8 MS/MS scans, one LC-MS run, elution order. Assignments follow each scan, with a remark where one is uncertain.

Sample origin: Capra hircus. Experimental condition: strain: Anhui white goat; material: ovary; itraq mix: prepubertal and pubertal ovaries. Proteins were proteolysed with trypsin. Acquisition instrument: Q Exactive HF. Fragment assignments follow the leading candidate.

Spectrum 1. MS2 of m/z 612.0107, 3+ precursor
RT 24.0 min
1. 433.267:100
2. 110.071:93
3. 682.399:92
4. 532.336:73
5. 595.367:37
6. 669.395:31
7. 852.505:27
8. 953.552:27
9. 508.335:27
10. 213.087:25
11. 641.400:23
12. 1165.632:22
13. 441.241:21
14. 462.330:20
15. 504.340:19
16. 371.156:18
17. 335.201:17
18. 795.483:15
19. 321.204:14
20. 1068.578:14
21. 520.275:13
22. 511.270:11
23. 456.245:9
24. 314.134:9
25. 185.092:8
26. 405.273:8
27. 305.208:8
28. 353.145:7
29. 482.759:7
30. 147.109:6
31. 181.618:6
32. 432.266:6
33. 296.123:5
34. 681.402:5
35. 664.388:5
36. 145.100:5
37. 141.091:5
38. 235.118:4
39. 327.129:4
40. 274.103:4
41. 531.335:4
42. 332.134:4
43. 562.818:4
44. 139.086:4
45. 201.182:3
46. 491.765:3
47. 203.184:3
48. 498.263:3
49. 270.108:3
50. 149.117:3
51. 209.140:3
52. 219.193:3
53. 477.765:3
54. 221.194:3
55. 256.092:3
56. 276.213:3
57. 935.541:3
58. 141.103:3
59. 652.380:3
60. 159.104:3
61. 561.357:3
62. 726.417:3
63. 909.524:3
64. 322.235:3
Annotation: no assignments
Likeliest peptide: unassigned

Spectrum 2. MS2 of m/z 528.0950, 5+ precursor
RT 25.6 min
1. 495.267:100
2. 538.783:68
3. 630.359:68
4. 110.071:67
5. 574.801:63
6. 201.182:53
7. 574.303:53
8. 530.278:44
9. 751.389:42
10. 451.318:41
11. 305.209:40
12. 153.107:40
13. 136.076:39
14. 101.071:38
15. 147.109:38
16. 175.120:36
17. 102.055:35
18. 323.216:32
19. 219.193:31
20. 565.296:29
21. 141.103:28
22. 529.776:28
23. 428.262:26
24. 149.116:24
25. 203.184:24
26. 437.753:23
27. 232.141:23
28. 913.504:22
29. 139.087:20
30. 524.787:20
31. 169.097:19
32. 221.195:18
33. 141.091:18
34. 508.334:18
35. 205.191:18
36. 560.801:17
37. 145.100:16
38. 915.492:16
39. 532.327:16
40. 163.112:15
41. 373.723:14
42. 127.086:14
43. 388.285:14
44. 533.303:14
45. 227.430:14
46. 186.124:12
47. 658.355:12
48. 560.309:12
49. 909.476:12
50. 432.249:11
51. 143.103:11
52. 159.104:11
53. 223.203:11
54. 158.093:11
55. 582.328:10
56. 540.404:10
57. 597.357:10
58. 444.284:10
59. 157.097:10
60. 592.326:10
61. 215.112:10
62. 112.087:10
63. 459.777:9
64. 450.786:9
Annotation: 175.120 = y1, 232.141 = y2, 432.249 = y4, 533.303 = y5, 630.359 = y6, 373.723 = b4 2+, 437.753 = b5 2+, 495.267 = b6 2+, 538.783 = b7 2+, 574.303 = b8 2+, 658.355 = b10 2+, 158.093 = y1-NH3, 215.112 = y2-NH3, 529.776 = b7-H2O 2+, 530.278 = b7-NH3 2+, 565.296 = b8-H2O 2+, 101.071 = immonium Q, 102.055 = immonium E, 112.087 = immonium R-NH3, 574.801 = b8 2+ M+1
Likeliest peptide: [iTRAQ8plex]-RVGEQDSAPAQEK[iTRAQ8plex]PTSLGR isolated at M+2 (confident)

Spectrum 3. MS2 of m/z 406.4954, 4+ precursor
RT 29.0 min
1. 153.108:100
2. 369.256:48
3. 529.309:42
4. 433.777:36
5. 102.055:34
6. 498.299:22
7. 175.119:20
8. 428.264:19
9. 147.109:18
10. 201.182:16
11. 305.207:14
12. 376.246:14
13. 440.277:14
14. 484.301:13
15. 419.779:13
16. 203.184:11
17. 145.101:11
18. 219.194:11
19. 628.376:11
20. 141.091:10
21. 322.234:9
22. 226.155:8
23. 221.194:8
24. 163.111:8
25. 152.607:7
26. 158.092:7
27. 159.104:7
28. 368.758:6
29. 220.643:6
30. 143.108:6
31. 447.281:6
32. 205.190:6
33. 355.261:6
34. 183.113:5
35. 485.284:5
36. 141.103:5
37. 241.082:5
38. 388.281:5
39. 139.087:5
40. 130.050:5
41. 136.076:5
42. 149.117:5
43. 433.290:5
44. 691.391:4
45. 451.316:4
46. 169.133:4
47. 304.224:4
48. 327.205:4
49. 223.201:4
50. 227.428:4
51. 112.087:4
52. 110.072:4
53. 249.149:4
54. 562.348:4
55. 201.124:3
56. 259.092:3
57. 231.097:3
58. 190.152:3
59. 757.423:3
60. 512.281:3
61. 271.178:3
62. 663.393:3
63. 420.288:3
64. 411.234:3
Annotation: 175.119 = y1, 428.264 = y4, 529.309 = y5, 628.376 = y6, 757.423 = y7, 369.256 = b1 2+, 433.777 = b2 2+, 498.299 = b3 2+, 158.092 = y1-NH3, 271.178 = y2-NH3, 411.234 = y4-NH3, 512.281 = y5-NH3, 102.055 = immonium E, 112.087 = immonium R-NH3
Likeliest peptide: [iTRAQ8plex]-K[iTRAQ8plex]EEVTGT[Dehydrated]LR (fairly confident)

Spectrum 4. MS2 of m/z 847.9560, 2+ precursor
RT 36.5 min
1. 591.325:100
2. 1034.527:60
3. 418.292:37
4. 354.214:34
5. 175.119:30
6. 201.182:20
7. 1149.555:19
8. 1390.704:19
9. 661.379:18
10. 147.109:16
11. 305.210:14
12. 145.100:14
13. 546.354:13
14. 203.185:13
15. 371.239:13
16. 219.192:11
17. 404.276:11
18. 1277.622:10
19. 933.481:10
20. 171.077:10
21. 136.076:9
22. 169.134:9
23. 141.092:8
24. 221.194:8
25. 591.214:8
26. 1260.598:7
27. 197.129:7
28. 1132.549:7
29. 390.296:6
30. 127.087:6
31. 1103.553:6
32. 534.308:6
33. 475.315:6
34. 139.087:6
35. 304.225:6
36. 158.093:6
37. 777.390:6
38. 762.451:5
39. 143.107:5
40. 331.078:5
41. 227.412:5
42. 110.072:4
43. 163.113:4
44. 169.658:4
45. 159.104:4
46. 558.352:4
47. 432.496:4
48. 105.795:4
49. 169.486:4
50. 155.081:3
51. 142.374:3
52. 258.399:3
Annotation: 175.119 = y1, 371.239 = y3, 534.308 = y4, 591.325 = y5, 777.390 = y7, 933.481 = y9, 1034.527 = y10, 1149.555 = y11, 1277.622 = y12, 418.292 = b1, 546.354 = b2, 661.379 = b3, 158.093 = y1-NH3, 354.214 = y3-NH3, 1260.598 = y12-NH3, 390.296 = a1, 169.134 = int(PV-CO), 197.129 = int(PV), 136.076 = immonium Y
Likeliest peptide: [iTRAQ8plex]-LQN[Deamidated]TGVADGYPVR (confident)

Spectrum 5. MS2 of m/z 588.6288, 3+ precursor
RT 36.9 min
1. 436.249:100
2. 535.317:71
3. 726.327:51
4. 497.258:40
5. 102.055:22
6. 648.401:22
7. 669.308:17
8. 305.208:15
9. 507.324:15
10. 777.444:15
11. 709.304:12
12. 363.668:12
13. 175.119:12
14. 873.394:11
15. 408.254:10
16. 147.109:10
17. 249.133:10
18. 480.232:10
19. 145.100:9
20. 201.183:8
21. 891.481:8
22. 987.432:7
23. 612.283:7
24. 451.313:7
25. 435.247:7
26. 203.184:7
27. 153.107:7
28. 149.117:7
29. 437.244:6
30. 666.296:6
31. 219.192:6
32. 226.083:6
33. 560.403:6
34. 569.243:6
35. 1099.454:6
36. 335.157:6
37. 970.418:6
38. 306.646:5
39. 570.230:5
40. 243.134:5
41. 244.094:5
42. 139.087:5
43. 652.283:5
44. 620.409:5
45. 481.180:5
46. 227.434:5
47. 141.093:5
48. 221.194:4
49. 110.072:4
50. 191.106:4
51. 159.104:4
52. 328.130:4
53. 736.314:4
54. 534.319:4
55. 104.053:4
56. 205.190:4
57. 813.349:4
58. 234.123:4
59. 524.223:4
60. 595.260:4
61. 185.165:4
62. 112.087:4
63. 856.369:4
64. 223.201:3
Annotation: 175.119 = y1, 497.258 = y4, 249.133 = y4 2+, 612.283 = y5, 306.646 = y5 2+, 669.308 = y6, 335.157 = y6 2+, 726.327 = y7, 363.668 = y7 2+, 873.394 = y8, 987.432 = y9, 436.249 = b1, 535.317 = b2, 648.401 = b3, 777.444 = b4, 891.481 = b5, 480.232 = y4-NH3, 595.260 = y5-NH3, 652.283 = y6-NH3, 709.304 = y7-NH3, 856.369 = y8-NH3, 970.418 = y9-NH3, 1099.454 = y10-NH3, 408.254 = a1, 507.324 = a2, 620.409 = a3, 226.083 = int(EN-H2O), 243.134 = int(LE), 244.094 = int(EN), 102.055 = immonium E, 104.053 = immonium M, 110.072 = immonium H, 112.087 = immonium R-NH3
Likeliest peptide: [iTRAQ8plex]-MVLENFGGDGH[Carbamidomethyl]AR (leaning)

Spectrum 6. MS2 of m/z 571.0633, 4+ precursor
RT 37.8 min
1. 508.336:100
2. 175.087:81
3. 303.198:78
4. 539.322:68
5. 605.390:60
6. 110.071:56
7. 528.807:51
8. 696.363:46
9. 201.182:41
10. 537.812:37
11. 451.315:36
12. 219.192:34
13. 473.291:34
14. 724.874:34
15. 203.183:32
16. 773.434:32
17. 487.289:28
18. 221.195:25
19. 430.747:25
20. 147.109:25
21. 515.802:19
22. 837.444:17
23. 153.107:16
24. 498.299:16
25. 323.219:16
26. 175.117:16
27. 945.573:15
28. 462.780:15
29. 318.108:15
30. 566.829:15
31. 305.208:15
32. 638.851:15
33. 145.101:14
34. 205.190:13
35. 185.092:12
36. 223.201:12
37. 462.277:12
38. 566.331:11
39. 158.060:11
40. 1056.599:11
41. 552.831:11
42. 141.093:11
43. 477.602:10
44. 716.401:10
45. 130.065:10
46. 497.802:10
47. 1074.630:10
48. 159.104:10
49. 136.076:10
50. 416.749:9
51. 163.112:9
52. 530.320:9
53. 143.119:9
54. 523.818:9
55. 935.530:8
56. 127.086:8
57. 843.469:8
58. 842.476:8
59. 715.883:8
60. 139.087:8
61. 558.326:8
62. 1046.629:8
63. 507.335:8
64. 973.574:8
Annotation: 451.315 = y1, 508.336 = y2, 605.390 = y3, 303.198 = y3 2+, 430.747 = b5 2+, 973.574 = b6, 487.289 = b6 2+, 1074.630 = b7, 537.812 = b7 2+, 638.851 = b8 2+, 696.363 = b9 2+, 724.874 = b10 2+, 558.326 = b2-NH3, 842.476 = b5-H2O, 843.469 = b5-NH3, 1056.599 = b7-H2O, 528.807 = b7-H2O 2+, 945.573 = a6, 1046.629 = a7, 318.108 = int(W[Oxidation]D)
Likeliest peptide: [iTRAQ8plex]-NRPTSITW[Oxidation]DGLDPGK[iTRAQ8plex] (fairly confident)

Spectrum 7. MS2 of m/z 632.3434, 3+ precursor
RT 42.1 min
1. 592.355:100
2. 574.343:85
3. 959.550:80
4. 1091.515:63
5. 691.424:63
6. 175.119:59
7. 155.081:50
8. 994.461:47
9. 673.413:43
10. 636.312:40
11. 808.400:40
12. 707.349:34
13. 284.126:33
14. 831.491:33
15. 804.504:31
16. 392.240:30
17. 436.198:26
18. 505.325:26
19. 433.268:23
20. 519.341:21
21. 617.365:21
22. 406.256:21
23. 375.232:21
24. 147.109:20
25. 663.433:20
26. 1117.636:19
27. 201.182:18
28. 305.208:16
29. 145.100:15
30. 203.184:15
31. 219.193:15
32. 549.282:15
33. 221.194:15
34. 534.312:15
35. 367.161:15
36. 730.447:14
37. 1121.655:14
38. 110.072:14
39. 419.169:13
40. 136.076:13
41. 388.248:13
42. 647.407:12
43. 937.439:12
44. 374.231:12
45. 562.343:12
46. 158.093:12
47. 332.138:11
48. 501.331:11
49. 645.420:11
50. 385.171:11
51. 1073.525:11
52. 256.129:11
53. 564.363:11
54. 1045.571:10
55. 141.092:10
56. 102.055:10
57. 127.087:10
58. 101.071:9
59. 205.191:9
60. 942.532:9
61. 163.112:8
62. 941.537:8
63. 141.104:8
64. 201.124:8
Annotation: 175.119 = y1, 436.198 = y3, 549.282 = y4, 636.312 = y5, 707.349 = y6, 808.400 = y7, 937.439 = y8, 994.461 = y9, 1091.515 = y10, 392.240 = b1, 505.325 = b2, 592.355 = b3, 691.424 = b4, 804.504 = b5, 158.093 = y1-NH3, 332.138 = y2-NH3, 419.169 = y3-NH3, 1073.525 = y10-H2O, 574.343 = b3-H2O, 673.413 = b4-H2O, 564.363 = a3, 663.433 = a4, 127.087 = int(PG-CO), 155.081 = int(PG), 201.124 = int(LS), 284.126 = int(PGE), 385.171 = int(PGET), 102.055 = immonium E
Likeliest peptide: [iTRAQ8plex]-SLSVIPGETASISC[Propionamide]R (leaning)

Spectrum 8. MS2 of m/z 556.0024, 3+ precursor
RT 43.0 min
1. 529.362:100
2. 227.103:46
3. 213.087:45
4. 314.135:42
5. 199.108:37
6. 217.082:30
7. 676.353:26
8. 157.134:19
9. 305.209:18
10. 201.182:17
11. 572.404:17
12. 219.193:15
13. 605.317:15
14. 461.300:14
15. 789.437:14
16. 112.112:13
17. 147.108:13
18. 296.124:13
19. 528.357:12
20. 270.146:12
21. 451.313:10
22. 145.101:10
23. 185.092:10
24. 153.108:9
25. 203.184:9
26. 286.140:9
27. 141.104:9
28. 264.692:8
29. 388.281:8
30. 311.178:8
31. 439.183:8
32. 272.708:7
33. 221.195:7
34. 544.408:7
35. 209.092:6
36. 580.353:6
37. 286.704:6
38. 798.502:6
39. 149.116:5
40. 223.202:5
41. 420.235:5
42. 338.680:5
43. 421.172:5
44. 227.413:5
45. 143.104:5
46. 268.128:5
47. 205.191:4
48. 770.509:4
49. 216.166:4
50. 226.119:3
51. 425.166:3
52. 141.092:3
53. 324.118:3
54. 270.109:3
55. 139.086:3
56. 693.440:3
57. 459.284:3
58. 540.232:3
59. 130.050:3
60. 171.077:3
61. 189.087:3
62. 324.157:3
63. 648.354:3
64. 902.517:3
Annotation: 451.313 = y1, 580.353 = y2, 693.440 = y3, 420.235 = b1, 605.317 = b3, 676.353 = b4, 789.437 = b5, 902.517 = b6, 648.354 = a4, 305.209 = intact tag
Likeliest peptide: [iTRAQ8plex]-N[Deamidated]GQALLALEK[iTRAQ8plex] (fairly confident)